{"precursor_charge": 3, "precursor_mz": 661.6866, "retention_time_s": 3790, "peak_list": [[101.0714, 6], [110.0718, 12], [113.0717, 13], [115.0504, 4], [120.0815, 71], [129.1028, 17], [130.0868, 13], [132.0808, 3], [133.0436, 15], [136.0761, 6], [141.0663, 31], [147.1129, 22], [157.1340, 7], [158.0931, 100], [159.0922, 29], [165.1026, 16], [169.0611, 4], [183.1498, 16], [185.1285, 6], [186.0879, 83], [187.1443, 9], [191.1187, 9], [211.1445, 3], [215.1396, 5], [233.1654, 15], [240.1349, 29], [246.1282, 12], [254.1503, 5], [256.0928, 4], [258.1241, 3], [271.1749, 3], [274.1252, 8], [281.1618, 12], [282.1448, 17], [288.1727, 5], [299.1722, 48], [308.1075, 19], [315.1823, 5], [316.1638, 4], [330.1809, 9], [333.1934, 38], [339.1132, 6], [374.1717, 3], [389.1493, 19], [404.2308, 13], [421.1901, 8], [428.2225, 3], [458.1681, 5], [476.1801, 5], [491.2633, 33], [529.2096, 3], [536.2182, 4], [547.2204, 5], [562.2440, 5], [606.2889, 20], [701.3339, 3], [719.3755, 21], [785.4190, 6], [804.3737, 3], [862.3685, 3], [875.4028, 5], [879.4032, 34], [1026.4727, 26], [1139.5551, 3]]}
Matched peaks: y1+ = 147.1129, y4+ = 428.2225, y7+ = 701.3339, y9+ = 875.4028, b2+ = 211.1445, b7+ = 785.4190, y1-H2O+ = 129.1028, y1-NH3+ = 130.0868, a2+ = 183.1498, immonium H = 110.0718, immonium F = 120.0815
Candidate sequences:
1. IPFELANLPISSAAMSGHK: fairly high, 90%
Modified residues: none
Formula: C89H143N23O26S
Intensity explained: 18%
Precursor neutral mass: 1982.038 Da
Order not shown by the fragments: I1-P2, F3-N7, L8-I10, A13-M15, S16-H18

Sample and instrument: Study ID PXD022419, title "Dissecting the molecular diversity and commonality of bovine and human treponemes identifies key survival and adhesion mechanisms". Recorded for this sample: material: cell pellet. Enzymatic digestion was performed using trypsin. Acquisition instrument: Q Exactive.